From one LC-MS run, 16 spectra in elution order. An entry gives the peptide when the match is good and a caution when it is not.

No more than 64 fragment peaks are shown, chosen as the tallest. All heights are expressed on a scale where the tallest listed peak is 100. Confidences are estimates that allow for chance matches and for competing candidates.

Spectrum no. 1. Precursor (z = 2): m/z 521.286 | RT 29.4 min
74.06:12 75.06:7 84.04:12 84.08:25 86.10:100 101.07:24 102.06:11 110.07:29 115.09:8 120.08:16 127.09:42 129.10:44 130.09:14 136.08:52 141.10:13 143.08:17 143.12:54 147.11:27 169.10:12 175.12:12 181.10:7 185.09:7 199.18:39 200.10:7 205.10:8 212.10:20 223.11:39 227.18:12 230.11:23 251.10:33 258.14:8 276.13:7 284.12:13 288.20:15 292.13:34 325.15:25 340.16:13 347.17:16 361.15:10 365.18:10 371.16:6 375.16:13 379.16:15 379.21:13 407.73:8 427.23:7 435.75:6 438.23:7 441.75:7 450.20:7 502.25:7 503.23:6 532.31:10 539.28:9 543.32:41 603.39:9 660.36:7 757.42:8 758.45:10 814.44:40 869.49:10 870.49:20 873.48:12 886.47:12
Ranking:
1. PADSKPGTIR (75%)
Marked peaks: 175.12 -> y1, 288.20 -> y2, 543.32 -> y5, 758.45 -> y7, 873.48 -> y8, 169.10 -> b2, 284.12 -> b3, 371.16 -> b4, 141.10 -> a2, 74.06 -> T immonium, 84.08 -> K-NH3 immonium, 86.10 -> L/I immonium

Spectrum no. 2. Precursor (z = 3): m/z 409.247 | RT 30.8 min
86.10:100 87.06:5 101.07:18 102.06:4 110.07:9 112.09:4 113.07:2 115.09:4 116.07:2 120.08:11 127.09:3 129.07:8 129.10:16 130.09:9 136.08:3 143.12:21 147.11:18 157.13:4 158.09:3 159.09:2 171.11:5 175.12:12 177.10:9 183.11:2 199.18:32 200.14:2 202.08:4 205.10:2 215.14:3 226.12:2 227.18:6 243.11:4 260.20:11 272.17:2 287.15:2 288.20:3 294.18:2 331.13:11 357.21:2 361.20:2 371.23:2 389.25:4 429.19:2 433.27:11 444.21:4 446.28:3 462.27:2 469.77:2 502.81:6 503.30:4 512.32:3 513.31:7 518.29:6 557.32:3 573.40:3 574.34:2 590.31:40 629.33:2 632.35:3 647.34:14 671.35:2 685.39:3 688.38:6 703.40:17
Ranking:
1. GFRPVRPQIR (80%)
Marked peaks: 175.12 -> y1, 288.20 -> y2, 513.31 -> y4, 433.27 -> y7++, 205.10 -> b2, 361.20 -> b3, 557.32 -> b5, 357.21 -> b6++, 469.77 -> b8++, 158.09 -> y1-NH3, 502.81 -> y8-NH3++, 177.10 -> a2, 86.10 -> L/I immonium, 101.07 -> Q immonium, 112.09 -> R-NH3 immonium, 120.08 -> F immonium

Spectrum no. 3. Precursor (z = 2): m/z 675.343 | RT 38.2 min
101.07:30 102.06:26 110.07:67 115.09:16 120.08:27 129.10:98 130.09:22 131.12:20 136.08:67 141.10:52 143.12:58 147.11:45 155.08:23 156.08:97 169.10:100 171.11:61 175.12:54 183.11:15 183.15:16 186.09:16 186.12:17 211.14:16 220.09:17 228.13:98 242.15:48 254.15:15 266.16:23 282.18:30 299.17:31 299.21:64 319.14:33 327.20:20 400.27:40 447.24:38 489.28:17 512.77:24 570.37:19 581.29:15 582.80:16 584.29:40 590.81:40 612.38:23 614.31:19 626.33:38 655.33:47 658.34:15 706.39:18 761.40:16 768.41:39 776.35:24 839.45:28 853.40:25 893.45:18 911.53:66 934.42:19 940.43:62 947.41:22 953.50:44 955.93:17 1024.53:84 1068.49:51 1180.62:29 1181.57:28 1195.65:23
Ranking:
1. PAIQSSALYEDR (99%)
Marked peaks: 175.12 -> y1, 853.40 -> y7, 940.43 -> y8, 1068.49 -> y9, 1181.57 -> y10, 169.10 -> b2, 282.18 -> b3, 655.33 -> b7, 768.41 -> b8, 141.10 -> a2, 101.07 -> Q immonium, 102.06 -> E immonium, 136.08 -> Y immonium

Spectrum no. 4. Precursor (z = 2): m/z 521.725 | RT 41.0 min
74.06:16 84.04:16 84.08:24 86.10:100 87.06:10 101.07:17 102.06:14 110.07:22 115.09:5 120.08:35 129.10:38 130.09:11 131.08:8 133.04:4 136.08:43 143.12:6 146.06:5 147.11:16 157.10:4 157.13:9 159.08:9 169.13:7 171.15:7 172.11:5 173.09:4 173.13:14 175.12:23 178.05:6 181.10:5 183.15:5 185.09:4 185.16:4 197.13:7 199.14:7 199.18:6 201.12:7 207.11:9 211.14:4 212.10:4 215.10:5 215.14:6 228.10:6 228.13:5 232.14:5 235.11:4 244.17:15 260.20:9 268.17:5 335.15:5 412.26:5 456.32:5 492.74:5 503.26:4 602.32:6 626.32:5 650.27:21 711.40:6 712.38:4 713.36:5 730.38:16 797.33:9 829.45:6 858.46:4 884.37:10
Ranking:
1. ASSFEWC[+57.0215]R (80%)
Marked peaks: 175.12 -> y1, 335.15 -> y2, 650.27 -> y4, 797.33 -> y5, 884.37 -> y6, 159.08 -> b2, 228.10 -> b3-H2O, 131.08 -> a2, 84.04 -> E-H2O immonium, 102.06 -> E immonium, 120.08 -> F immonium, 133.04 -> C(cam) immonium

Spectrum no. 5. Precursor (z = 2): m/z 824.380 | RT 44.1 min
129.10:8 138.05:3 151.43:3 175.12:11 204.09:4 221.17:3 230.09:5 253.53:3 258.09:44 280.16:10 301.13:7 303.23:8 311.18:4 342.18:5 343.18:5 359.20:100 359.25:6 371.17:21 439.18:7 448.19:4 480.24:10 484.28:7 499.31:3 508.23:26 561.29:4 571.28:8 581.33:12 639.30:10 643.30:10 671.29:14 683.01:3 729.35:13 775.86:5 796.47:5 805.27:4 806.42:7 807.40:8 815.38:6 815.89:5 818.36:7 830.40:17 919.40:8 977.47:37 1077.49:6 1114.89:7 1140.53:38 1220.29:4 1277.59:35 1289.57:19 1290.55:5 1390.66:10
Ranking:
1. PC[+57.0215]IHYFTGTPDPSR (99%)
Marked peaks: 175.12 -> y1, 359.20 -> y3, 571.28 -> y5, 729.35 -> y7, 830.40 -> y8, 977.47 -> y9, 1140.53 -> y10, 1277.59 -> y11, 639.30 -> y11++, 1390.66 -> y12, 775.86 -> y13++, 258.09 -> b2, 371.17 -> b3, 508.23 -> b4, 671.29 -> b5, 818.36 -> b6, 919.40 -> b7, 1077.49 -> b9, 1289.57 -> b11, 342.18 -> y3-NH3, 480.24 -> y9-H2O++, 230.09 -> a2, 343.18 -> a3, 643.30 -> a5, 815.38 -> precursor-H2O++, 301.13 -> HY internal

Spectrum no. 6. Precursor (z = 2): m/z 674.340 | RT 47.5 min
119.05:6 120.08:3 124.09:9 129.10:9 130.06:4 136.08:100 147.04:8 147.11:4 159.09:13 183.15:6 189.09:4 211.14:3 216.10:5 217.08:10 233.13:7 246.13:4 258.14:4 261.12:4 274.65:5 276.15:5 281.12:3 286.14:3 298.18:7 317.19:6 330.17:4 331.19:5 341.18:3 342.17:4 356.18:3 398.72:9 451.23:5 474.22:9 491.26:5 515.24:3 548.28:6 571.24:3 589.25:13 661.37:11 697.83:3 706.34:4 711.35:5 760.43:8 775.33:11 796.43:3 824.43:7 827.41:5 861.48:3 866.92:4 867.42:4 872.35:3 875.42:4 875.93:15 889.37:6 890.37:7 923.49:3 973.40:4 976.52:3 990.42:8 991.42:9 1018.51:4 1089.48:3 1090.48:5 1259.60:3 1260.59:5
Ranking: unassigned

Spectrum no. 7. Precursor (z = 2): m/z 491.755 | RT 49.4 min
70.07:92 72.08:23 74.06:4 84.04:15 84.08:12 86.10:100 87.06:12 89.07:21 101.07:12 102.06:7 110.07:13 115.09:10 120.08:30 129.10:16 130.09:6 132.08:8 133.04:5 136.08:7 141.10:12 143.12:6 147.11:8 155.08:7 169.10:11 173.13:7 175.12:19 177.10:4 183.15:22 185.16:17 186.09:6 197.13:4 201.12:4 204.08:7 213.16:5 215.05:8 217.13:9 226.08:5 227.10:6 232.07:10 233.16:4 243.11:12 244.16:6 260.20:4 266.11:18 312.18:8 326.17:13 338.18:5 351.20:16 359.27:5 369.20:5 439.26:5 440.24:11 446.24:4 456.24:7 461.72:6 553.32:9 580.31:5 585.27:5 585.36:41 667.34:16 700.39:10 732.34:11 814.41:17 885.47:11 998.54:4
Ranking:
1. APFSLEYR (90%)
Marked peaks: 175.12 -> y1, 338.18 -> y2, 580.31 -> y4, 667.34 -> y5, 814.41 -> y6, 456.24 -> y7++, 169.10 -> b2, 141.10 -> a2, 70.07 -> P immonium, 84.04 -> E-H2O immonium, 86.10 -> L/I immonium, 102.06 -> E immonium, 120.08 -> F immonium, 136.08 -> Y immonium

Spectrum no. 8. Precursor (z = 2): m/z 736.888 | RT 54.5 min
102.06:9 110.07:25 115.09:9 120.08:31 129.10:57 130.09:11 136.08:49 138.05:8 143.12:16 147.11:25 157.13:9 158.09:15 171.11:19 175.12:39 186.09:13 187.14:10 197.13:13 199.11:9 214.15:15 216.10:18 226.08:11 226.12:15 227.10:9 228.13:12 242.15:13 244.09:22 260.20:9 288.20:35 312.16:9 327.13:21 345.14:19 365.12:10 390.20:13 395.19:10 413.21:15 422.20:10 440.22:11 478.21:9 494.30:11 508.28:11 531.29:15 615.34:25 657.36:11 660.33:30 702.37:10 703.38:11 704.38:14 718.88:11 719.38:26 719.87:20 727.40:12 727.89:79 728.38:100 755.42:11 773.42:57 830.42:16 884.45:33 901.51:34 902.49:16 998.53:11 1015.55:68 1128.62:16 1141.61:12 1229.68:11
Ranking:
1. QDTINKLENELR (99%)
Marked peaks: 175.12 -> y1, 288.20 -> y2, 531.29 -> y4, 660.33 -> y5, 773.42 -> y6, 901.51 -> y7, 1015.55 -> y8, 508.28 -> y8++, 1229.68 -> y10, 615.34 -> y10++, 244.09 -> b2, 345.14 -> b3, 158.09 -> y1-NH3, 998.53 -> y8-NH3, 226.08 -> b2-H2O, 327.13 -> b3-H2O, 440.22 -> b4-H2O, 216.10 -> a2, 727.89 -> precursor-H2O++, 728.38 -> precursor-NH3++, 228.13 -> IN internal, 102.06 -> E immonium

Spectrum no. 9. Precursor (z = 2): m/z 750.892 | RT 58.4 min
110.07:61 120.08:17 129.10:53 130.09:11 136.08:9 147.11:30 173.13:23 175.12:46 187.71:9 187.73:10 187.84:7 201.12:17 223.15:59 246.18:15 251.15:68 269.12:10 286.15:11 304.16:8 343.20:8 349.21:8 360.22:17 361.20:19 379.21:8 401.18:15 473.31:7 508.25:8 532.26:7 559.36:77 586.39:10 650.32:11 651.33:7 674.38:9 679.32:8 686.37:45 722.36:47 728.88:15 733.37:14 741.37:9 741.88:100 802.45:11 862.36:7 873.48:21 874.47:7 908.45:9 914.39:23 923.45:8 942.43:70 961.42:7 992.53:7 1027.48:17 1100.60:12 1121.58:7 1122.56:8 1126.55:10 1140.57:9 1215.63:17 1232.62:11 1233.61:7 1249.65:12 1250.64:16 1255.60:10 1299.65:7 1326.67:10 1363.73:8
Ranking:
1. ERDNLAQDLATVR (99%)
Marked peaks: 175.12 -> y1, 559.36 -> y5, 674.38 -> y6, 802.45 -> y7, 873.48 -> y8, 1100.60 -> y10, 1215.63 -> y11, 686.37 -> y12++, 286.15 -> b2, 401.18 -> b3, 942.43 -> b8, 1126.55 -> b10, 1326.67 -> b12, 269.12 -> b2-NH3, 741.88 -> precursor-H2O++
Looks chimeric with: HLQEYQDLLNVK/2 at m/z 750.40, with 147.11 -> y1, 246.18 -> y2, 251.15 -> b2, 360.22 -> y3, 379.21 -> b3, 473.31 -> y4, 508.25 -> b4, 586.39 -> y5, 992.53 -> y8, 1027.48 -> b8, 1121.58 -> y9, 1140.57 -> b9, 1249.65 -> y10

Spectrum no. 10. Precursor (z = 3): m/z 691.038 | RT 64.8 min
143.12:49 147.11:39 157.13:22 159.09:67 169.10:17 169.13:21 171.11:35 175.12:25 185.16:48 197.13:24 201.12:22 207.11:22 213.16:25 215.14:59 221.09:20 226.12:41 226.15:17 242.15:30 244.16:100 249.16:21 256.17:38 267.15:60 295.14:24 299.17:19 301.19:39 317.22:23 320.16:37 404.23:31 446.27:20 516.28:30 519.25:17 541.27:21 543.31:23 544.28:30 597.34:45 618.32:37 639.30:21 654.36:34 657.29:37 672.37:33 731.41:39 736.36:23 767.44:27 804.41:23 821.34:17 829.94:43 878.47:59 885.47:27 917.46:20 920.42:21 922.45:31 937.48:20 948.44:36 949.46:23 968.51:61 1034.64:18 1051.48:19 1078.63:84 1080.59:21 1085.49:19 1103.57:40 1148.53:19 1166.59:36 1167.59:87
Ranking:
1. [+57.0215]-RPTELLSNPQFIVDGATR (55%)
2. RPTE[+57.0215]LLSNPQFIVDGATR (5%)
Too few site-determining ions to place the modification firmly.
Marked peaks (top candidate): 175.12 -> y1, 404.23 -> y4, 519.25 -> y5, 618.32 -> y6, 731.41 -> y7, 878.47 -> y8, 541.27 -> b4, 654.36 -> b5, 767.44 -> b6, 968.51 -> b8

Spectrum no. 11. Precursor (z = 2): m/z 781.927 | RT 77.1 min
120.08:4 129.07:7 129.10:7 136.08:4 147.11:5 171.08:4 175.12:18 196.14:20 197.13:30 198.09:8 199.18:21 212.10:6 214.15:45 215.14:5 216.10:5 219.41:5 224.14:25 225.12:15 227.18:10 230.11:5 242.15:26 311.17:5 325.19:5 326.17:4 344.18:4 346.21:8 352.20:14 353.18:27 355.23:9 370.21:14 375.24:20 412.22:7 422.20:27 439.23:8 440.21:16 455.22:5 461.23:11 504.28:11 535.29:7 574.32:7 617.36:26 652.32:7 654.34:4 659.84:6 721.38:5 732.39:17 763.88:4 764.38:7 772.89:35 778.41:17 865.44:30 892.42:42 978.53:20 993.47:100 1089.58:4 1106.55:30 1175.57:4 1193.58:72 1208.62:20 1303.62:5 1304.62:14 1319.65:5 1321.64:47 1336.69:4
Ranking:
1. LLQTELSGFLDAQK (99%)
Marked peaks: 147.11 -> y1, 346.21 -> y3, 461.23 -> y4, 574.32 -> y5, 721.38 -> y6, 778.41 -> y7, 865.44 -> y8, 978.53 -> y9, 1208.62 -> y11, 1336.69 -> y12, 227.18 -> b2, 355.23 -> b3, 129.10 -> y1-H2O, 1319.65 -> y12-NH3, 659.84 -> y12-H2O++, 199.18 -> a2, 120.08 -> F immonium

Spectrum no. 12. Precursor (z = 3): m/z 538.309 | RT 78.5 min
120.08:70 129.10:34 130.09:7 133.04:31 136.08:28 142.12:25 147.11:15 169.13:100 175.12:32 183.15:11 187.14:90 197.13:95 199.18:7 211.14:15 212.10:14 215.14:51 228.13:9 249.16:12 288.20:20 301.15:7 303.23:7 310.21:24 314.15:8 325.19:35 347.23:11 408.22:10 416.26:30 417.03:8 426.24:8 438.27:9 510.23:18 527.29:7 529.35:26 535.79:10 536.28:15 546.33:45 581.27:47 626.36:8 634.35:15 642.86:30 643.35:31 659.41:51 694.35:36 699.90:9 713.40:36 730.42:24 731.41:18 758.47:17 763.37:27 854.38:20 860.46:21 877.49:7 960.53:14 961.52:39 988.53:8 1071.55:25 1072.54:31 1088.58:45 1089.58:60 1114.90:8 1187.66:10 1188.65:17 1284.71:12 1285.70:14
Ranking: no peptide assigned

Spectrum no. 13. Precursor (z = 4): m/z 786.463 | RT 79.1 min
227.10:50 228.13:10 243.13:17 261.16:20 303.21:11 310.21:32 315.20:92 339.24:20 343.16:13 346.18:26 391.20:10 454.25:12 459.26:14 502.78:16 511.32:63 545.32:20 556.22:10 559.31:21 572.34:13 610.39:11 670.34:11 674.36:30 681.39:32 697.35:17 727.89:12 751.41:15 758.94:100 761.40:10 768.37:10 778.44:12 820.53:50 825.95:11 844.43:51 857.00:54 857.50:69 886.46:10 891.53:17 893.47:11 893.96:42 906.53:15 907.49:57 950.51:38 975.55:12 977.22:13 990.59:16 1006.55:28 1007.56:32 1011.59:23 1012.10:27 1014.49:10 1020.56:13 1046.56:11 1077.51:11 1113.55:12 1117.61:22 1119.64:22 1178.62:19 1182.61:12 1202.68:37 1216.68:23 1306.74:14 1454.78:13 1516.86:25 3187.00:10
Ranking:
1. IVPEPLKNQ[+0.9840]VPIVPVPLKDQDPLVPVPAK isolated at M+2 (50%)
2. IVPEPLKN[+0.9840]QVPIVPVPLKDQDPLVPVPAK isolated at M+2 (35%)
Marked peaks (top candidate): 315.20 -> y3, 511.32 -> y5, 610.39 -> y6, 820.53 -> y8, 1178.62 -> y11, 1306.74 -> y12, 1516.86 -> y14, 758.94 -> y14++, 857.00 -> y16++, 906.53 -> y17++, 1011.59 -> y19++, 310.21 -> b3, 891.53 -> b8, 1020.56 -> b9, 1119.64 -> b10, 1216.68 -> b11, 339.24 -> PLK internal, 343.16 -> NQ[+0.9840]V internal, 681.39 -> PLKNQ[+0.9840]V internal, 697.35 -> PLKDQD internal, 857.50 -> y16++ M+1

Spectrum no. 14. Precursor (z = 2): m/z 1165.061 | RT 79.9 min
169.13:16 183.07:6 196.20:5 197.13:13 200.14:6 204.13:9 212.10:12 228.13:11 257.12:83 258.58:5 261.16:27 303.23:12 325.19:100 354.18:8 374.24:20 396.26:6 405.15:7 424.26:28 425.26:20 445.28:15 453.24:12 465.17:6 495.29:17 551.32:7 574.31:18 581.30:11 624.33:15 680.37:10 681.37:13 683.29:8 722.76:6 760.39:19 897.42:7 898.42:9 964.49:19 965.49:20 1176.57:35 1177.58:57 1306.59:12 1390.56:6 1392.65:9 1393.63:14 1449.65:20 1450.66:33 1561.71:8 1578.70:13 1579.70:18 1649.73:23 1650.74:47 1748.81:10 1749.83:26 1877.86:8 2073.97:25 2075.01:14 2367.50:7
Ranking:
1. [+57.0215]-AQPVQVAEGSEPDGFWEALGGK (70%)
Marked peaks: 204.13 -> y2, 261.16 -> y3, 374.24 -> y4, 445.28 -> y5, 574.31 -> y6, 760.39 -> y7, 964.49 -> y9, 1176.57 -> y11, 1392.65 -> y13, 1449.65 -> y14, 1578.70 -> y15, 1649.73 -> y16, 1748.81 -> y17, 257.12 -> b2, 354.18 -> b3, 453.24 -> b4, 581.30 -> b5, 680.37 -> b6, 228.13 -> LGG internal, 325.19 -> QPV internal, 495.29 -> PVQVA internal, 624.33 -> PVQVAE internal, 965.49 -> y9 M+1, 1450.66 -> y14 M+1, 1579.70 -> y15 M+1

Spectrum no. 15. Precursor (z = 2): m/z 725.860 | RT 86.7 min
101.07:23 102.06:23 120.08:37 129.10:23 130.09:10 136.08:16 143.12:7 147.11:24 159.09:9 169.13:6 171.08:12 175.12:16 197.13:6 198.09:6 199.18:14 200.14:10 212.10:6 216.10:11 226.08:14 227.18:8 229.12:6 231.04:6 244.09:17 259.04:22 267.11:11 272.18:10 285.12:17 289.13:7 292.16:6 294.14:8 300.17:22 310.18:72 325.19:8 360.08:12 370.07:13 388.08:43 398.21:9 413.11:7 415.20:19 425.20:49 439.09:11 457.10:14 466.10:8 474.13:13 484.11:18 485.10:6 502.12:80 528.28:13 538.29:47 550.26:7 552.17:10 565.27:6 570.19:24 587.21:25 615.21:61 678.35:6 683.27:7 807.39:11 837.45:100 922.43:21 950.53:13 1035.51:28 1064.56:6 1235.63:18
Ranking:
1. [+57.0215]-ASSIIDELFQDR (60%)
Marked peaks: 175.12 -> y1, 565.27 -> y4, 678.35 -> y5, 807.39 -> y6, 922.43 -> y7, 1035.51 -> y8, 1235.63 -> y10, 216.10 -> b2, 198.09 -> b2-H2O, 285.12 -> b3-H2O, 101.07 -> a1, 102.06 -> E immonium, 120.08 -> F immonium

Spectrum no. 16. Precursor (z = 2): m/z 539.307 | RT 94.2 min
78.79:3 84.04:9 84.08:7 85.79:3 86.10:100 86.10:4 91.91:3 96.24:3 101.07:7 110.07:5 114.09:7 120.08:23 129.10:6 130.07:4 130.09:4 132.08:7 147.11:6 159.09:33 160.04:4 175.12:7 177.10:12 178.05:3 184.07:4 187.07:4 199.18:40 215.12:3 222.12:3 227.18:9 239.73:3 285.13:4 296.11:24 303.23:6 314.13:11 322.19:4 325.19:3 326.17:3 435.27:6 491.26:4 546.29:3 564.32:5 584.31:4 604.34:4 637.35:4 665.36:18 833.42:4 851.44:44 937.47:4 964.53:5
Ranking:
1. LLWTELFR (99%)
Marked peaks: 175.12 -> y1, 322.19 -> y2, 435.27 -> y3, 564.32 -> y4, 665.36 -> y5, 851.44 -> y6, 964.53 -> y7, 227.18 -> b2, 199.18 -> a2, 84.04 -> E-H2O immonium, 86.10 -> L/I immonium, 120.08 -> F immonium, 159.09 -> W immonium

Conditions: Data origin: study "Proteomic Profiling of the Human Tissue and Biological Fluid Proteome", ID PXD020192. Species of origin: Homo sapiens. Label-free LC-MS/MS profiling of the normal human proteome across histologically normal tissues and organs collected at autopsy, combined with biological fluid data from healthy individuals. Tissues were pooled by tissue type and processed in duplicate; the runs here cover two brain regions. Proteolytic enzyme: trypsin. Recorded with HCD fragmentation (instrument: Q Exactive HF).